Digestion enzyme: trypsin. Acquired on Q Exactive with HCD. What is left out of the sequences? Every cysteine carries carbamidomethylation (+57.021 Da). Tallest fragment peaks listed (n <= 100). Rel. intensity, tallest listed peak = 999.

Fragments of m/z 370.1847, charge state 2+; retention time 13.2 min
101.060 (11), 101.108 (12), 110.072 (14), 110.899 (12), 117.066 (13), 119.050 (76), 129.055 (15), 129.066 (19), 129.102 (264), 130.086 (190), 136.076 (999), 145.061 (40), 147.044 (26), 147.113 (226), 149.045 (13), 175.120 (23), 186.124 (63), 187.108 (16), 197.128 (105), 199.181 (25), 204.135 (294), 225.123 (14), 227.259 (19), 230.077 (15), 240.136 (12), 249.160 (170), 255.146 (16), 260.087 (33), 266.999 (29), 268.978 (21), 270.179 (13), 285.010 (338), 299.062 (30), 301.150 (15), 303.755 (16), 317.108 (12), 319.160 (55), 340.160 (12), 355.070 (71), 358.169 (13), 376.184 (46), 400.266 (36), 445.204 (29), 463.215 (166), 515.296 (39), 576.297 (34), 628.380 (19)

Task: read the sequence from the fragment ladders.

The precursor ion at m/z 370.1847 carries charge 2+, so its neutral mass is 738.355 Da.

Start at 19.018 (water plus a proton) and follow the y series from the C-terminus:
y1 147.113: +128.095 = K
y2 204.135: +57.022 = G
y3 319.160: +115.025 = D
y4 376.184: +57.024 = G
y5 463.215: +87.031 = S
y6 576.297: +113.082 = L/I
Between the last y ion and the whole peptide (MH+): 163.07 = Y

Peptide: YLSGDGK | calculated mass: 738.355 Da. These steps cannot tell L from I.

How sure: secure, 99%
Assignments:
136.08 → Imm-Y
204.14 → y2
129.10 → y1-H2O
147.11 → y1
130.09 → y1-NH3
249.16 → a2
463.22 → y5
186.12 → y2-H2O
319.16 → y3
376.18 → y4
145.06 → int. SG
576.30 → y6
260.09 → int. SGD
445.20 → y5-H2O
187.11 → y2-NH3
301.15 → y3-H2O
230.08 → int. GDG
117.07 → int. SG-CO
358.17 → y4-H2O
317.11 → int. SGDG
101.11 → Imm-K